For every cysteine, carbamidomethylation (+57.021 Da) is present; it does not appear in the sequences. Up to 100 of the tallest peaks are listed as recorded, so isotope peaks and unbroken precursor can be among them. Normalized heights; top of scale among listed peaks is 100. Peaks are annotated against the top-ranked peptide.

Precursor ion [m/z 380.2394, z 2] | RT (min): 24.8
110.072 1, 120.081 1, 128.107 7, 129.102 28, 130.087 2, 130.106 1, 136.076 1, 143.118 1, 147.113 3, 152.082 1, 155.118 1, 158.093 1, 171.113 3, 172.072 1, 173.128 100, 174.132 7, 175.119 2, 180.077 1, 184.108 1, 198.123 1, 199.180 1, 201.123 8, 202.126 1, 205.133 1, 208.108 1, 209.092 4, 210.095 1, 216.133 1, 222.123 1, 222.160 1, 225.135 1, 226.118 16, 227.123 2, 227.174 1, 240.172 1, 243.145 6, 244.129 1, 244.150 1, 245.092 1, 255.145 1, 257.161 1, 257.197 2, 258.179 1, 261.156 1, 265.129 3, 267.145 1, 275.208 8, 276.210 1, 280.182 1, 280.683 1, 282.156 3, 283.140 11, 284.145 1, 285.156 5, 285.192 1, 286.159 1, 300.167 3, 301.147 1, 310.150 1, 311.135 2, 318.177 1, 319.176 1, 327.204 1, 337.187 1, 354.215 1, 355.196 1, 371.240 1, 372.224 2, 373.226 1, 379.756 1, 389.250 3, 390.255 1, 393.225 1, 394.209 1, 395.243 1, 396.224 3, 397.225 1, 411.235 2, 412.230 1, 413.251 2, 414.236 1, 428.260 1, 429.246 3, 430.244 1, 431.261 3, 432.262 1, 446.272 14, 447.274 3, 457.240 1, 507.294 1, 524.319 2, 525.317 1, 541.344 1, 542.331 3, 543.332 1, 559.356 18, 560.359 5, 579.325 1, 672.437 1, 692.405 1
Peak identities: y1-H2O 129.102, y1-NH3 130.087, y1-H2O 13C 130.106, int. LG-CO 143.118, y1 147.113, int. LG 171.113, int. GN 172.072, a2 173.128, a2 13C 174.132, int. IL-CO 199.180, b2 201.123, b2 13C 202.126, int. IL 227.174, int. NK 243.145, int. NK 13C 244.150, y2-H2O 257.197, y2-NH3 258.179, y2 275.208, y2 13C 276.210, y5²⁺ 280.182, y5²⁺ 13C 280.683, int. LGN 285.156, int. LGN 13C 286.159, int. GNK 300.167, y3-H2O 371.240, y3-NH3 372.224, y3-NH3 13C 373.226, y3 389.250, y3 13C 390.255, int. LGNK 413.251, y4-H2O 428.260, y4-NH3 429.246, y4 446.272, y4 13C 447.274, y5-NH3 542.331, y5-NH3 13C 543.332, y5 559.356, y5 13C 560.359, y6 672.437
Suggested sequence: SILGNKK 0.99
Chemical formula: C33H62N10O10
Calculated mass: 758.4650 Da
Mass error: -1.0 ppm
Matched intensity: 73%
Precursor neutral mass: 758.464 Da
Residues the ladder does not order: none

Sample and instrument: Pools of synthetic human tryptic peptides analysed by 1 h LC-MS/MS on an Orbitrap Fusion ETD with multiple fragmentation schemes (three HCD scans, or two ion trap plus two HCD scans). The technique used to fragment the peptides was HCD. Sample: chemically synthesised peptides.